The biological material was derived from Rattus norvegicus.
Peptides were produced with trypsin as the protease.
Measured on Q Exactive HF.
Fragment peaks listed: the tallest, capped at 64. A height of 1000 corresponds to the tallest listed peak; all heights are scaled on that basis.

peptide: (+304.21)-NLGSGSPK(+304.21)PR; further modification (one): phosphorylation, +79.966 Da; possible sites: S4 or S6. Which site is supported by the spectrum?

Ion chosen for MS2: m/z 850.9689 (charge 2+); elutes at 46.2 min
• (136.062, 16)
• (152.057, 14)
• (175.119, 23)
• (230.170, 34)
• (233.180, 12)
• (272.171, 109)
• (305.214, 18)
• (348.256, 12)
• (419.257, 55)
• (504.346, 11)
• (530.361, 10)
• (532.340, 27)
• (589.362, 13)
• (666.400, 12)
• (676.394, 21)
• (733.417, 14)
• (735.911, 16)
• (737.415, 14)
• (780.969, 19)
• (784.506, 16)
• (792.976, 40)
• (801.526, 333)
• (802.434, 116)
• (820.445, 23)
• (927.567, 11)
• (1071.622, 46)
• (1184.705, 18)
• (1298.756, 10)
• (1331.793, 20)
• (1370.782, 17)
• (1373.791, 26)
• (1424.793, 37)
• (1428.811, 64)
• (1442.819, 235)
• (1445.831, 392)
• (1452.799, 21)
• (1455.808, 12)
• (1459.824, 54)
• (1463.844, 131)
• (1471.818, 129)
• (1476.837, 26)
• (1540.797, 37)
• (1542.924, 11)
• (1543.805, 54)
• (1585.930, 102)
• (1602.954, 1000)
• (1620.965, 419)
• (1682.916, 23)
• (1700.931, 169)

The evidence from b4 at 676.394 and b5 at 733.417 fits S6 and not S4. It sits on S6: (+304.21)-NLGSGS(+79.97)PK(+304.21)PR.

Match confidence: 99%
Fragment annotation:
801.526  y4
1700.931  parent
802.434  b6-H3PO4
272.171  y2
419.257  b1
1071.622  y8-H3PO4
532.340  b2
175.119  y1
676.394  b4
1331.793  b8-H3PO4
305.214  whole tag
1184.705  y9-H3PO4
784.506  y4-NH3
733.417  b5
589.362  b3
666.400  b8-H3PO4++
504.346  a2
927.567  y6-H3PO4